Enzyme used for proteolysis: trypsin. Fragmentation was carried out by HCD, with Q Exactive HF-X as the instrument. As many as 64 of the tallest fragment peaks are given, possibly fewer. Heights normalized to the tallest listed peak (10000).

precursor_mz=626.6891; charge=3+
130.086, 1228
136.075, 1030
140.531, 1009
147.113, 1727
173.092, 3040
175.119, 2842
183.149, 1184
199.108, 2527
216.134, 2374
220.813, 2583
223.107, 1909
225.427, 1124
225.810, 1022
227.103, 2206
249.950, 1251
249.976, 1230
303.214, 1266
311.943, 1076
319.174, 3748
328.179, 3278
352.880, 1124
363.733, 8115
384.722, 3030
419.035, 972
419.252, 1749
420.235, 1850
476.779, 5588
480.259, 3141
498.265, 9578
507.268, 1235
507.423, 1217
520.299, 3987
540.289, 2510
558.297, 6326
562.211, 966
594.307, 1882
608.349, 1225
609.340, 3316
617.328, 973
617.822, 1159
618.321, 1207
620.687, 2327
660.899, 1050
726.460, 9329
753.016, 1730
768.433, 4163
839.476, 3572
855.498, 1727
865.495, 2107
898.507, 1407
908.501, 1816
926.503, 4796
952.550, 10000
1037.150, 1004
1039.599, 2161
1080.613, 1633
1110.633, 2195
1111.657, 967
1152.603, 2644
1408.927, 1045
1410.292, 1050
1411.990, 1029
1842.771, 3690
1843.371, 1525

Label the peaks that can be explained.
y1 +R 175.119
y6 726.460
y6(2+) 363.733
y7 +E 855.498
y8 +P 952.550
y8(2+) 476.779
y9 +S 1039.599
y9(2+) 520.299
y10 +A 1110.633
b5 558.297
b6(2+) +P 328.179
b7 +L 768.433
b7(2+) 384.722
b8 +A 839.476
b8(2+) 420.235
b9 +S 926.503
b11 +PE 1152.603
y7-H2O(2+) 419.252
b5-H2O 540.289
b6-H2O(2+) 319.174
b9-H2O 908.501
a9 898.507
precursor-H2O(3+) 620.687
internal TP 199.108
internal PE 227.103

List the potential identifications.
- RNSVTPLASPEPTKKPR (prob. 0.99)

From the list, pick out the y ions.
y1, y6, y7, y8, y9 and y10.